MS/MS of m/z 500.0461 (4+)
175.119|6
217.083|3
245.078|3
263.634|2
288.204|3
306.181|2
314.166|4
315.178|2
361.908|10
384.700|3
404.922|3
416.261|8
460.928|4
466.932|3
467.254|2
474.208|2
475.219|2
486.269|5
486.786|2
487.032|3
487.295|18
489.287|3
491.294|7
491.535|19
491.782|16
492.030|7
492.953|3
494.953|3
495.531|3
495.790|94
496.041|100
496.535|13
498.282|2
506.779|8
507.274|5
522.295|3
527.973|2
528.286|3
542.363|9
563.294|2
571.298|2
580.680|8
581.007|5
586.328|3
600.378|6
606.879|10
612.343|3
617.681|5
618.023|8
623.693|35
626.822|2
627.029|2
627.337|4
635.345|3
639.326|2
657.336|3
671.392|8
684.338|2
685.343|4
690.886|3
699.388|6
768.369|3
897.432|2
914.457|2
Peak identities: 175.119 -> y1, 263.634 -> b4-NH3 2+, 288.204 -> y2, 361.908 -> y9 3+, 384.700 -> b6-NH3 2+, 404.922 -> y10 3+, 416.261 -> y3, 487.295 -> y4, 495.790 -> precursor-NH3 4+, 496.041 -> precursor-NH3 4+ isotope, 527.973 -> b13 3+, 542.363 -> y9 2+, 571.298 -> b9 2+, 580.680 -> y14 3+, 600.378 -> y5, 606.879 -> y10 2+, 623.693 -> y15 3+, 635.345 -> b10 2+, 671.392 -> y11 2+, 690.886 -> b11-NH3 2+, 699.388 -> b11 2+, 897.432 -> b7-NH3, 914.457 -> b7
Likeliest peptide: KERELEEARKKLAQIR, confident
Mods: none
Theoretical neutral mass: 1996.1542 Da
Precursor error: +0.6 ppm
Explained intensity: 65%
Bonds covered: 12 of 15
Stretches of unproven order: R3-L5, A8-R9

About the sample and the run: This sample is of Homo sapiens origin. Experimental condition: material: blood serum; clinical group: healthy; extract: endogenous peptides (below 10 kDa ultrafiltrate, C18 desalted). Note that the peptides were measured with no protease digestion. Instrument = Q Exactive HF.